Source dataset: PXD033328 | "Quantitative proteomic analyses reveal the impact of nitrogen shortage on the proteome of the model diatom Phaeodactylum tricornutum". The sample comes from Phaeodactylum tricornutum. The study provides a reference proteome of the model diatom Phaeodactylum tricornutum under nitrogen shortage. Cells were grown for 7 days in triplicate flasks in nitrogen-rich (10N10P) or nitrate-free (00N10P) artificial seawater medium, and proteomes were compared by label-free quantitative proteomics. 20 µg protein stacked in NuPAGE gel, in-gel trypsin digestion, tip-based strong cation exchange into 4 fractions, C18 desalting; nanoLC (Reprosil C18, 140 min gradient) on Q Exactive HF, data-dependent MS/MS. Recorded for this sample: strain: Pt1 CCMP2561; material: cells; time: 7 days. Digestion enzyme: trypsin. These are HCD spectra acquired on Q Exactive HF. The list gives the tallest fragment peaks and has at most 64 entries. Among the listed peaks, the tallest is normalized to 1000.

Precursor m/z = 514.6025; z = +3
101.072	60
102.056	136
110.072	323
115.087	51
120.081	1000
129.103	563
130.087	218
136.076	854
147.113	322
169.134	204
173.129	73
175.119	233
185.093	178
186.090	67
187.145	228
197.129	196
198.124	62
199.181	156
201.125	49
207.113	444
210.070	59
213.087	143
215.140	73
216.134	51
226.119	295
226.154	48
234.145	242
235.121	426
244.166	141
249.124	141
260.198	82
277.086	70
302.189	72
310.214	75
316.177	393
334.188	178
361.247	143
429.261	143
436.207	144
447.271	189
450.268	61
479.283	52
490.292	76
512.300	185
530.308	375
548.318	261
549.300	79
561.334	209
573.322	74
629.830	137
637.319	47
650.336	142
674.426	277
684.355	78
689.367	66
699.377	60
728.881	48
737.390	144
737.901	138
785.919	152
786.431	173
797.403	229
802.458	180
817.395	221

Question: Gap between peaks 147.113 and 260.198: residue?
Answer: Here the gap is 113.085, a match for leucine or isoleucine (L/I) with its residue mass of 113.084.

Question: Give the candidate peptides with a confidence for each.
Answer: HPVLTLDEM[Oxidation]ETLK (confidence 99%)

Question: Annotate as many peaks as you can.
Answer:
- y1 +K, 147.11
- y2 +L, 260.20
- y3 +T, 361.25
- y4 +E, 490.29
- y5 +M[Oxidation], 637.32
- b2 +HP, 235.12
- b3 +V, 334.19
- b4 +L, 447.27
- b5 +T, 548.32
- y1-H2O, 129.10
- y1-NH3, 130.09
- y5-CH4SO, 573.32
- y7-CH4SO, 817.40
- b3-H2O, 316.18
- b4-H2O, 429.26
- b5-H2O, 530.31
- internal PVL, 310.21
- Imm-E, 102.06
- Imm-H, 110.07

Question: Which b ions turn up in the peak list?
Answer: b2, b3, b4 and b5.

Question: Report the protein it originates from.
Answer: glutamate synthase (ferredoxin) (GltX, B7GAZ5), residues 636 to 648.

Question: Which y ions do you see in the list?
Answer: y1, y2, y3, y4 and y5.